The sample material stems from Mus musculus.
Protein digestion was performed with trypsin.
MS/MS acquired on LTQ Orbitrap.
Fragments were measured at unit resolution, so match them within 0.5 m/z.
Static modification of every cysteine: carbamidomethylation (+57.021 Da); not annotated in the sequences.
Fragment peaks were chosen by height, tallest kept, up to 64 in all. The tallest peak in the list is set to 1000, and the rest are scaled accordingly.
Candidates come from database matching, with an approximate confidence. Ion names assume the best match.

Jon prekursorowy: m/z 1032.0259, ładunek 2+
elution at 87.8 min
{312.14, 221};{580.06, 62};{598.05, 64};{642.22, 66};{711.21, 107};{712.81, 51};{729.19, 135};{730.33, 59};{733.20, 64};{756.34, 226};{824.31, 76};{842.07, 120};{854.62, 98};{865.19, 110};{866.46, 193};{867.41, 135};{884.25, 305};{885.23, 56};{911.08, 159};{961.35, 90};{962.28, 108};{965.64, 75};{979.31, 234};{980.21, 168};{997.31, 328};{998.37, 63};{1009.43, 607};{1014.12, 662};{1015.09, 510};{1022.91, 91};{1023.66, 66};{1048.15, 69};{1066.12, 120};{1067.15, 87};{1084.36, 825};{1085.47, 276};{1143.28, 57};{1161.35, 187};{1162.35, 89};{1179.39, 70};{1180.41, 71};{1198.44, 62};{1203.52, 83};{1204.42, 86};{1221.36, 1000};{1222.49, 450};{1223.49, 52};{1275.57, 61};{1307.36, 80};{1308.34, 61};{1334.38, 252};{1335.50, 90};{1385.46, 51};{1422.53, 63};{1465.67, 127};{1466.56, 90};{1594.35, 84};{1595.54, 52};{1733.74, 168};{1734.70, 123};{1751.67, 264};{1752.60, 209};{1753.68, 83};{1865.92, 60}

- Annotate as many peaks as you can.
  312.14 y2
580.06 b5-H2O
598.05 b5
642.22 y5
711.21 b6-H2O
729.19 b6
730.33 b6 isotope
733.20 y12 2+
756.34 y6
824.31 b7-H2O
884.25 y7
885.23 y7 isotope
911.08 y15 2+
961.35 b8-H2O
979.31 b8
980.21 b8 isotope
997.31 y8
998.37 y8 isotope
1022.91 prec-H2O 2+
1084.36 y9
1085.47 y9 isotope
1179.39 b10
1204.42 y10-NH3
1221.36 y10
1222.49 y10 isotope
1334.38 y11
1335.50 y11 isotope
1465.67 y12
1466.56 y12 isotope
1733.74 b15-H2O
1751.67 b15
1752.60 b15 isotope

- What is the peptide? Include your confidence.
  EILLEMIHSIQNSQDMR[Label:13C(6)] (confidence 0.99)

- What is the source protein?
  BAG family molecular chaperone regulator 2 (Bag2, Q91YN9), residues 54 to 70.

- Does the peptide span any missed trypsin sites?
  None present.